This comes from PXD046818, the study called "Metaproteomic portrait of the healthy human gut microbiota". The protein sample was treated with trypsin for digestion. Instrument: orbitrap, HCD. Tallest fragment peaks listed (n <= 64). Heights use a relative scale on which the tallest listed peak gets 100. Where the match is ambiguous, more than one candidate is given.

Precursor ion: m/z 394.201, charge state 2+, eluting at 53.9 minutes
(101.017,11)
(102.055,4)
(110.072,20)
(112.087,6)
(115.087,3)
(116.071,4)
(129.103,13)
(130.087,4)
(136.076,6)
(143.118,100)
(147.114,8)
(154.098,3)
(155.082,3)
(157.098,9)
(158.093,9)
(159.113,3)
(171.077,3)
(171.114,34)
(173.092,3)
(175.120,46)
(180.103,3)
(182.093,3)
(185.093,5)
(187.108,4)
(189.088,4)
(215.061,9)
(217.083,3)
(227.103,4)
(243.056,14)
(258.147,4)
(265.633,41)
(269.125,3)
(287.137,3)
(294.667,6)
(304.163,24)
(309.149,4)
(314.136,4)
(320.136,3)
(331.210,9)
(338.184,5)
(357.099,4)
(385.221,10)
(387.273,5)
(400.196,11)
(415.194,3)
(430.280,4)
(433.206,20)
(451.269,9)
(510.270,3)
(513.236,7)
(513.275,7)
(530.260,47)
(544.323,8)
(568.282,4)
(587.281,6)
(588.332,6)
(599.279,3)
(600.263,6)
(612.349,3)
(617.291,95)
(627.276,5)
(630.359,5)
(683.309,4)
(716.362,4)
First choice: AVSPEER
Conf.: 99%
Mods: none; Monoisotopic mass: 786.3872 Da; Explained intensity: 67%; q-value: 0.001; Order taken from the database: none
Fragment matches: y1 (175.120) | y2 (304.163) | y3 (433.206) | y4 (530.260) | y4 2+ (265.633) | y5 (617.291) | y5 2+ (309.149) | y6 (716.362) | b2 (171.114) | b3 (258.147) | y1-NH3 (158.093) | y2-NH3 (287.137) | y3-H2O (415.194) | y4-NH3 (513.236) | y5-H2O (599.279) | y5-NH3 (600.263) | a2 (143.118) | int. SP-CO (157.098) | int. VS-CO (159.113) | int. SP (185.093) | int. VS (187.108) | int. PE (227.103) | int. SPE (314.136) | Imm-E (102.055) | Imm-R-NH3 (112.087)